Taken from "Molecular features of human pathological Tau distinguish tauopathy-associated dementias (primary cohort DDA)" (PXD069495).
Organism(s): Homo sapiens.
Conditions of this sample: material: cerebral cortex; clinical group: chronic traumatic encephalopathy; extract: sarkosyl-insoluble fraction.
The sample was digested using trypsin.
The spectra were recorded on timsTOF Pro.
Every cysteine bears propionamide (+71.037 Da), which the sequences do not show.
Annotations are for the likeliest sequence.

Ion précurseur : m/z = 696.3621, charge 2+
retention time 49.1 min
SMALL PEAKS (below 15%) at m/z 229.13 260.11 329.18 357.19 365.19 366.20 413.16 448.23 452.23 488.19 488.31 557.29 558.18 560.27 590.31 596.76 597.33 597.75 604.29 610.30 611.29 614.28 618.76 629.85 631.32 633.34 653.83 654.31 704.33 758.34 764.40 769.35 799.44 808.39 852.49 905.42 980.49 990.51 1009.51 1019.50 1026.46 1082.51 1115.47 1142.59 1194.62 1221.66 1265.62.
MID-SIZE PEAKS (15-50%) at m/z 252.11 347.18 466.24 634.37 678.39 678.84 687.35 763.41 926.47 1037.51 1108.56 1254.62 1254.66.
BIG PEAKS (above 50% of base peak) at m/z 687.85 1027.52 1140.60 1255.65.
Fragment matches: y5 634.37, y6 +E 763.41, y7 +Y 926.47, y8 +T 1027.52, y9 +L 1140.60, y10 +N 1254.66, b2 +HN 252.11, b3 +L 365.19, b4 +T 466.24, b6 +YE 758.34, b7 +F 905.42, y3-NH3 357.19, y8-H2O 1009.51, b3-H2O 347.18, b4-H2O 448.23, b5-H2O 611.29, parent-H2O++ 687.35, parent-NH3++ 687.85, internal NLT 329.18
Interpretation: HNLTYEFLQAR
P(correct): 0.99
PTMs: none; Chemical formula: C63H94N18O18; Monoisotopic mass: 1390.6993 Da; Precursor error: +7.4 ppm; Share of listed intensity explained: 55%; Bonds covered: 7 of 10; Protein: H(+)/Cl(-) exchange transporter 6 (CLCN6, P51797); Protein's organism: Homo sapiens; Neutral mass: 1390.710 Da; Order not shown by the fragments: L8-R11